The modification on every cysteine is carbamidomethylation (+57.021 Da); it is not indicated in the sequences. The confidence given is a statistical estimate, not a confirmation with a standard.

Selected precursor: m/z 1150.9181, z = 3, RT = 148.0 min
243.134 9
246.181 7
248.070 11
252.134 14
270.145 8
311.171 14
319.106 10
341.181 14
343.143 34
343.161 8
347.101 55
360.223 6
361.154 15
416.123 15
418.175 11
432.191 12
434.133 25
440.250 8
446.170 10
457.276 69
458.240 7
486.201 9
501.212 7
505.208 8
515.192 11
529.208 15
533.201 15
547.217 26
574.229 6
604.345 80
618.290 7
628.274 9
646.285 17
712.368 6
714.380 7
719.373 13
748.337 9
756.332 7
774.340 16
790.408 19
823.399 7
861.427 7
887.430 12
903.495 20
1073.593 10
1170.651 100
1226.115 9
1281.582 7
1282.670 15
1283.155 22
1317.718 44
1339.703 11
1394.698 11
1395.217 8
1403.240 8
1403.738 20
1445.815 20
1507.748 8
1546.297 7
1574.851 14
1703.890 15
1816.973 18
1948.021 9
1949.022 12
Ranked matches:
#1 LSCADVQLLECTLMLEEKFPGILADFPNVK 0.99
PTMs: only the fixed ones
Theoretical neutral mass: 3449.7285 Da
Error: +1.2 ppm
Intensity explained: 78%
Organism: Dicentrarchus labrax
Precursor neutral mass: 3449.732 Da
Order not fixed by the main ion series: L1-C3, E10-L13, G21-I22, V29-K30
Marked peaks:
243.134	int. LE
246.181	y2
248.070	int. SC
311.171	int. PNV
319.106	int. SCA
343.143	b3-H2O
343.161	int. DVQ
347.101	int. CAD
360.223	y3
361.154	b3
432.191	b4
434.133	int. SCAD
440.250	y4-NH3
446.170	int. CADV
457.276	y4
458.240	int. FPNV
529.208	b5-H2O
547.217	b5
604.345	y5
618.290	a6
628.274	b6-H2O
646.285	b6
719.373	y6
756.332	b7-H2O
774.340	b7
790.408	y7
887.430	b8
903.495	y8
1073.593	y10
1170.651	y11
1226.115	y21++
1282.670	y22++
1317.718	y12
1403.240	y24++
1403.738	y24++ 13C
1445.815	y13
1574.851	y14
1703.890	y15
1816.973	y16
1948.021	y17
1949.022	y17 13C

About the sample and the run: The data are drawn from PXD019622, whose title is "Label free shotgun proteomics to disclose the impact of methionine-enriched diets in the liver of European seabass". Species of origin: Dicentrarchus labrax. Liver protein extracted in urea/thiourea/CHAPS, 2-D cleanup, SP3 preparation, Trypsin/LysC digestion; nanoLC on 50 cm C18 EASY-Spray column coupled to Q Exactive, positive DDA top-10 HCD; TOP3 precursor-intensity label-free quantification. Digested with trypsin. The data come from Q Exactive.